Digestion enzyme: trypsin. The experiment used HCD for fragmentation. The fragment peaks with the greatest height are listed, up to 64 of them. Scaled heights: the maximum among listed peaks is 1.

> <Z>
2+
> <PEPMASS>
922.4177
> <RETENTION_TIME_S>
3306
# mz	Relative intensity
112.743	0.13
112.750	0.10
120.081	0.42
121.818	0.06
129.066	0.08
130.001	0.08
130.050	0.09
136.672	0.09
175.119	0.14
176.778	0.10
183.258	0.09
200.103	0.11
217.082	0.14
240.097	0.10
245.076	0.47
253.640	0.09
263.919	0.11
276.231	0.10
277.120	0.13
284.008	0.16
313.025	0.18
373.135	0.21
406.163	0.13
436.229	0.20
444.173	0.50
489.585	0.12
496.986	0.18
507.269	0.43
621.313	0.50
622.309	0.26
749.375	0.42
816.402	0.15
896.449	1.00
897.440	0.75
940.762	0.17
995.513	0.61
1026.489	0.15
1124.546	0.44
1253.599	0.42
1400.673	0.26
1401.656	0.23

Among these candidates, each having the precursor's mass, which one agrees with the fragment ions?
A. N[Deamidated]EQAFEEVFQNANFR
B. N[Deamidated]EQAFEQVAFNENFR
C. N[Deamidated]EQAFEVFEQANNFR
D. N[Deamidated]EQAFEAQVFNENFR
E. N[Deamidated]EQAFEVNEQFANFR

The peptide is N[Deamidated]EQAFEEVFQNANFR (A). The matched b and y ions number 13 for A, 8 for B, 10 for C, 8 for D and 9 for E.

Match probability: 0.99
Identified fragments:
| m/z | ion |
|---|---|
| 120.081 | immonium F |
| 175.119 | y1 |
| 200.103 | int(QA) |
| 217.082 | a2 |
| 245.076 | b2 |
| 277.120 | int(FE) |
| 373.135 | b3 |
| 406.163 | int(FEE) |
| 436.229 | y3 |
| 444.173 | b4 |
| 507.269 | y4 |
| 621.313 | y5 |
| 749.375 | y6 |
| 896.449 | y7 |
| 995.513 | y8 |
| 1124.546 | y9 |
| 1253.599 | y10 |
| 1400.673 | y11 |